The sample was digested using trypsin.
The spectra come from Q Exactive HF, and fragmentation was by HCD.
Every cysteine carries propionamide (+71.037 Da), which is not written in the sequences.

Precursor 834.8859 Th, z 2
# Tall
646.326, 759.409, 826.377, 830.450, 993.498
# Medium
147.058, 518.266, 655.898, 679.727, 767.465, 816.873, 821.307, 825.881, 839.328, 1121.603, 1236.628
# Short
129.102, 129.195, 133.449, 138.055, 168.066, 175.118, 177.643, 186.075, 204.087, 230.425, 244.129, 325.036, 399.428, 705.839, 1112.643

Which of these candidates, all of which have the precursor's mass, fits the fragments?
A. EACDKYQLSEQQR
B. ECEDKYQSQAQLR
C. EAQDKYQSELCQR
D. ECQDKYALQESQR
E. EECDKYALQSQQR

E

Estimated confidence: very strong, 99%
Identified fragments:
y1: 175.118
y4: 518.266
y5: 646.326
y6: 759.409
y7: 830.450
y8: 993.498
y9: 1121.603
y10: 1236.628
y11++: 705.839
b6: 839.328
b6-H2O: 821.307
precursor-H2O++: 825.881
precursor-NH3++: 826.377
internal-DK: 244.129